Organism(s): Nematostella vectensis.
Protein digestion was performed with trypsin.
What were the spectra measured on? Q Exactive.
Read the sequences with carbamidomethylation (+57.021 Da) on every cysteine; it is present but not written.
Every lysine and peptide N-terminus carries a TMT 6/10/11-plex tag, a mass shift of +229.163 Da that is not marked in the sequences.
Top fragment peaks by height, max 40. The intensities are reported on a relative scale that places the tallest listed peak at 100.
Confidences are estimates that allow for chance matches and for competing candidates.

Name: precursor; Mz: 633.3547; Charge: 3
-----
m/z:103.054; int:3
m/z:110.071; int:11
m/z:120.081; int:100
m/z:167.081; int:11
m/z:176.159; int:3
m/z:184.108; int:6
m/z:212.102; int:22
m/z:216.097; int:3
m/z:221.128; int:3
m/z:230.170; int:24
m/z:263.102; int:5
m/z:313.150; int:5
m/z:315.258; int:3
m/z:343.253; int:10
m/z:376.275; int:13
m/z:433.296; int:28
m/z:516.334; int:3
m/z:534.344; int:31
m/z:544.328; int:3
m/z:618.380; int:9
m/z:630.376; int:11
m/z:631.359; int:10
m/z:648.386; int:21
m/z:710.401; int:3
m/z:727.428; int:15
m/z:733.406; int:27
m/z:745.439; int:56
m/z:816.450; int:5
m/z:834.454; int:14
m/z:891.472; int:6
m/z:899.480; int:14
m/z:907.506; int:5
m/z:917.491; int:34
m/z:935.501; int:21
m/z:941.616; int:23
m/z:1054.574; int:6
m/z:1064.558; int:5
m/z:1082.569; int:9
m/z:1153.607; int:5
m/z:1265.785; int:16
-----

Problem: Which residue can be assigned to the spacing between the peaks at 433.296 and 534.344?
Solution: The gap equals 101.048 and corresponds to threonine (T), which has a residue mass of 101.048.

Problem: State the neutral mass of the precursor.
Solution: From (m/z − 1.00728) × 3 we get 1897.042 Da.

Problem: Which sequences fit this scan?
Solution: LQFDTTFAPNTGK (confidence 0.99)

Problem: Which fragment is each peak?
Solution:
120.081,imm(F)
184.108,internal PN-CO
212.102,internal PN
216.097,internal NT
230.170,tag ion
263.102,internal FD
313.150,internal PNT
315.258,a1
343.253,b1
376.275,y1
433.296,y2
516.334,y3-H2O
534.344,y3
618.380,b3
630.376,y4-H2O
631.359,y4-NH3
648.386,y4
727.428,y5-H2O
733.406,b4
745.439,y5
816.450,b5-H2O
834.454,b5
907.506,a6
917.491,b6-H2O
935.501,b6
1054.574,a7
1064.558,b7-H2O
1082.569,b7
1153.607,b8

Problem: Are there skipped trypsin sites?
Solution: None.

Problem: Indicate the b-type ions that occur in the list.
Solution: b1, b3, b4, b5, b6, b7 and b8.

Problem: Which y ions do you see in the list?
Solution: y1, y2, y3, y4 and y5.

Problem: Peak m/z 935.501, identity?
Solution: At m/z 935.501: b6, corresponding to the first 6 residues (LQFDTT), charge 1+.